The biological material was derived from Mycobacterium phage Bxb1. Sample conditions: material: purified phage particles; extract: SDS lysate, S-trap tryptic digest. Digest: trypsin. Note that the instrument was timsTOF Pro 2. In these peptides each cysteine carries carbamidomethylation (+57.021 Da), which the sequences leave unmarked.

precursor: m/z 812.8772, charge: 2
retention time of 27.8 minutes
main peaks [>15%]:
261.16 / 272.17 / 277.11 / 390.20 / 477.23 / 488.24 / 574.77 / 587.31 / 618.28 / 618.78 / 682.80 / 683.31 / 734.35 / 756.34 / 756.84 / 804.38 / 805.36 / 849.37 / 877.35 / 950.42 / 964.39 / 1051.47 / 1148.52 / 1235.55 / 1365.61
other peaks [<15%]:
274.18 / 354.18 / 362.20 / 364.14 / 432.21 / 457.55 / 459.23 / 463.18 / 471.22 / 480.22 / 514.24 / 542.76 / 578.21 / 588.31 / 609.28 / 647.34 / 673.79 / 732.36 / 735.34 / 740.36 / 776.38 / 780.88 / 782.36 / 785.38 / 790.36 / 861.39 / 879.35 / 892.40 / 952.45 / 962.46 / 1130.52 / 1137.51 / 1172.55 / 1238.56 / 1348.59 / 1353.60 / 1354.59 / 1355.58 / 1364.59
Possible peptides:
- LFESPTTDM[Oxidation]VTDPR - almost certain
Mass error: -3.2 ppm; Bond coverage: 12 of 13; Species: Mycobacterium phage; Residues whose order the peaks leave open: P13-R14
Peak identities: 272.17 y2 | 488.24 y4 | 587.31 y5 | 734.35 y6 | 849.37 y7 | 950.42 y8 | 1051.47 y9 | 1148.52 y10 | 574.77 y10^2 | 1235.55 y11 | 618.28 y11^2 | 1364.59 y12 | 682.80 y12^2 | 756.34 y13^2 | 261.16 b2 | 390.20 b3 | 477.23 b4 | 776.38 b7 | 1137.51 b10 | 1238.56 b11 | 1353.60 b12 | 471.22 y4-NH3 | 785.38 y7-CH4SO | 1130.52 y10-H2O | 609.28 y11-H2O^2 | 673.79 y12-H2O^2 | 459.23 b4-H2O | 362.20 a3 | 780.88 prec-CH4SO^2 | 804.38 prec-NH3^2 | 683.31 y12^2 iso1 | 756.84 y13^2 iso1 | 1354.59 b12 iso1